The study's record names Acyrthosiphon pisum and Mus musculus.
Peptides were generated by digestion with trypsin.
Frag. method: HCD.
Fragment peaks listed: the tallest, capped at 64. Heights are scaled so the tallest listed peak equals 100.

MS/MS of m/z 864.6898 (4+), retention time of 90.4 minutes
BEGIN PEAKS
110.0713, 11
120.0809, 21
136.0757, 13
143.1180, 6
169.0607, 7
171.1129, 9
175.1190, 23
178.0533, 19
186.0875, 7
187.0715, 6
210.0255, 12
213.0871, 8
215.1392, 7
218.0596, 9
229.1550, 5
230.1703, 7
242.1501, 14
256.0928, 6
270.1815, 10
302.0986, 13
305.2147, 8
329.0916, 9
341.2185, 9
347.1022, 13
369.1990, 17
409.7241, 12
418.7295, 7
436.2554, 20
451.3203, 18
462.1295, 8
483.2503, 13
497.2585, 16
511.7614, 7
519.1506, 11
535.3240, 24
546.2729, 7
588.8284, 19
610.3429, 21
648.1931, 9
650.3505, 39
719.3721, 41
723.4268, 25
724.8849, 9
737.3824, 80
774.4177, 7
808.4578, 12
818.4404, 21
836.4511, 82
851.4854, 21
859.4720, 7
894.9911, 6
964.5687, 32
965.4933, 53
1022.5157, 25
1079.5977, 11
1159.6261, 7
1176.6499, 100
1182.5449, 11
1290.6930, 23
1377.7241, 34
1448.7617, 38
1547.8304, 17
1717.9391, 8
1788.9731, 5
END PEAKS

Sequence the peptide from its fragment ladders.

With m/z 864.6898 and charge 4+, the precursor has a neutral mass of 3454.730 Da.

Reading from the C-terminal end, the y series starts at water plus a proton (19.018):
y1 175.1190: +156.1012 = R
y3 369.1990: +194.0800 = a gap consistent with G + H
y4 497.2585: +128.0595 = Q
y5 610.3429: +113.0844 = L/I
y6 723.4268: +113.0839 = L/I
y7 851.4854: +128.0586 = Q
y8 964.5687: +113.0833 = L/I
y9 1079.5977: +115.0290 = D
y10 1176.6499: +97.0522 = P
y11 1290.6930: +114.0431 = N
y12 1377.7241: +87.0311 = S
y13 1448.7617: +71.0376 = A
y14 1547.8304: +99.0687 = V
y16 1717.9391: +170.1087 = a gap consistent with A + V, or G + L/I
y17 1788.9731: +71.0340 = A
Mass difference, last y ion to MH+: 1666.76 = a gap, not read here

The b ladder begins at 1.007 (a proton) and is read from the N-terminus:
b1 436.2554: +435.2481 = M with the terminal +304.21
b2 535.3240: +99.0686 = V
b3 650.3505: +115.0265 = a gap consistent with D
b4 737.3824: +87.0319 = S
b5 836.4511: +99.0687 = V
b6 965.4933: +129.0422 = E
b7 1022.5157: +57.0224 = G
b8 1182.5449: +160.0292 = C(+57.02)

Joining the ladders at b 1182.5449 and y 1788.9731: 485.23 = a gap, not read here

These singly charged ions give only part of the sequence: [TMTpro]-MV[gap 115.0265]SVEGC[Carbamidomethyl][gap 485.23]A[gap 170.1087]VASNPDLQLLQ[gap 194.0800]R. I and L are not distinguished.

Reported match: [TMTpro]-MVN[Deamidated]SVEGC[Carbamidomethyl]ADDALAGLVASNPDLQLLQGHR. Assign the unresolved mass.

115.0265 = N[Deamidated] (calculated 115.027)
485.23 = ADDAL (calculated 485.212)
170.1087 = GL (calculated 170.106)
194.0800 = GH (calculated 194.080)
Whole peptide: calculated 3454.715 Da, measured 3454.730.

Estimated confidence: confident
Annotated peaks:
175.1190 y1
369.1990 y3
497.2585 y4
610.3429 y5
723.4268 y6
851.4854 y7
964.5687 y8
1079.5977 y9
1176.6499 y10
588.8284 y10^2+
1290.6930 y11
1377.7241 y12
1448.7617 y13
724.8849 y13^2+
1547.8304 y14
774.4177 y14^2+
1717.9391 y16
859.4720 y16^2+
1788.9731 y17
894.9911 y17^2+
436.2554 b1
535.3240 b2
650.3505 b3
737.3824 b4
836.4511 b5
965.4933 b6
1022.5157 b7
1182.5449 b8
1159.6261 y10-17
719.3721 b4-18
818.4404 b5-18
808.4578 a5
143.1180 int(GL-28)
169.0607 int(EG-18)
171.1129 int(GL)
186.0875 int(QG)
187.0715 int(EG)
213.0871 int(PD)
218.0596 int(GC[Carbamidomethyl])
242.1501 int(LQ)
270.1815 int(GLV)
302.0986 int(ADD)
329.0916 int(EGC[Carbamidomethyl]-18)
341.2185 int(AGLV)
347.1022 int(EGC[Carbamidomethyl])
462.1295 int(C[Carbamidomethyl]ADD)
110.0713 immonium H
305.2147 intact tag